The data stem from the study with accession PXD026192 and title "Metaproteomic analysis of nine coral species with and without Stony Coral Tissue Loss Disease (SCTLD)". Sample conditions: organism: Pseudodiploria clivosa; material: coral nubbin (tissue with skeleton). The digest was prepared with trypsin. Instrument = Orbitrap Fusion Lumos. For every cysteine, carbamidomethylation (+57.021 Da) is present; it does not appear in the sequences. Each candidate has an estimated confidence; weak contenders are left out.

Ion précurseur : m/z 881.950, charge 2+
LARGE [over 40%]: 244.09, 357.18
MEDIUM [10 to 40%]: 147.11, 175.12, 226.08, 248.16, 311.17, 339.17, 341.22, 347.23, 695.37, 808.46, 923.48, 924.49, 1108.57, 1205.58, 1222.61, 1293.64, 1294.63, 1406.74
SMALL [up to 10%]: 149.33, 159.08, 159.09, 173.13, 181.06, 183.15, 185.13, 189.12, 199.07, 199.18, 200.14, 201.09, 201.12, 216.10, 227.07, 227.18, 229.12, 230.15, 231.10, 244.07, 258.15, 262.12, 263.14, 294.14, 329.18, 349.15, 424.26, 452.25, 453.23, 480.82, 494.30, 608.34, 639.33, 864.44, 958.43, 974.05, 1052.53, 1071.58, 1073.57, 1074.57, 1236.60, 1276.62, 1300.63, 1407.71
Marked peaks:
y(1): 147.11
internal-LS-CO: 173.13
internal-LA: 185.13
internal-LL-CO: 199.18
internal-LS: 201.12
a(2): 216.10
b(2)-H2O: 226.08
b(2)-NH3: 227.07
internal-LL: 227.18
internal-DL: 229.12
y(2)-H2O: 230.15
b(2): 244.09
y(2): 248.16
internal-NF: 262.12
a(3): 329.18
b(3)-H2O: 339.17
internal-NLL: 341.22
y(3): 347.23
b(3): 357.18
b(4)-H2O: 452.25
b(4)-NH3: 453.23
y(4): 494.30
y(5): 608.34
y(6): 695.37
y(7): 808.46
y(8): 923.48
y(8) 13C: 924.49
y(10): 1108.57
y(11)-NH3: 1205.58
y(11): 1222.61
y(12)-NH3: 1276.62
y(12): 1293.64
y(13): 1406.74
Top candidate: ENLLANGQDLSNFVTK
Match probability: 0.99
Mods: none; Monoisotopic mass: 1761.8897 Da; Explained intensity: 67%; Observed mass: 1761.885 Da; Order not fixed by the main ion series: E1-N2, G7-Q8